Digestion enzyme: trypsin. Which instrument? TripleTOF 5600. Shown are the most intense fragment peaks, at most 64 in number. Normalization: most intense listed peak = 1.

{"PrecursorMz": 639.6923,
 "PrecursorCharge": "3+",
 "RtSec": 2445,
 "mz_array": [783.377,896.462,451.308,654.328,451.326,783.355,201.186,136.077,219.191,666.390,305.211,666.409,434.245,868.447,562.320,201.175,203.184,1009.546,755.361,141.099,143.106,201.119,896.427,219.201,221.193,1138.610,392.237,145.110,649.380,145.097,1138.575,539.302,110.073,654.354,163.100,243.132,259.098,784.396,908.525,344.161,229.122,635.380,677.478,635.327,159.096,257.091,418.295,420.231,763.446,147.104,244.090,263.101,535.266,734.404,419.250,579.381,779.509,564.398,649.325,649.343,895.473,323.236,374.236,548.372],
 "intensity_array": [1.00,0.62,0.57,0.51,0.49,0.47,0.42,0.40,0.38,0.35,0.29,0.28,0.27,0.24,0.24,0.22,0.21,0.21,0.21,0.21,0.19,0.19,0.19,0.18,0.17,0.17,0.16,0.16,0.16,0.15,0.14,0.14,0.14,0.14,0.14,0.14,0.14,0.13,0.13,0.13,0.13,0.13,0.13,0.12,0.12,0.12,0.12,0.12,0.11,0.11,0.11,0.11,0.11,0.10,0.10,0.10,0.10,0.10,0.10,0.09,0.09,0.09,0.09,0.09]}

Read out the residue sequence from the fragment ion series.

With a charge of 3+, the precursor at m/z 639.6923 amounts to 1916.055 Da as a neutral molecule.

Reading from the C-terminal end, the y series starts at water plus a proton (19.018):
y1 451.326: +432.308 = K(+304.21)
y2 579.381: +128.055 = Q
y3 666.409: +87.028 = S
y5 908.525: +242.116 = maybe E + L/I, or N + Q; order not shown
The gap from the last y ion to the whole peptide (MH+) is 1008.54, which corresponds to an open gap

Here is the b series, read from the N-terminus and starting from a proton (1.007):
b1 392.237: +391.230 = S with the terminal +304.21
b3 654.328: +262.091 = maybe D + F, or M + M; order not shown
b4 783.377: +129.049 = E
b5 896.462: +113.085 = L/I
b6 1009.546: +113.084 = L/I

What the steps support is [+304.2054]-S<gap 262.091>ELL<gap 242.116>SQK[+304.2054]; they leave the rest open. Read L as L or I.

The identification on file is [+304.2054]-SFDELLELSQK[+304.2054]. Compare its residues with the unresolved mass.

Gap 262.091 -> FD (262.095)
Gap 242.116 -> EL (242.127)
The peptide's calculated mass is 1916.072 Da.

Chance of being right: 0.99
Labelled peaks:
ion	m/z
intact tag	305.211
b1	392.237
y1	451.326
y2	579.381
y3-NH3	649.380
b3	654.328
y3	666.409
b4	783.377
b5	896.462
y5	908.525
b6	1009.546
b7	1138.610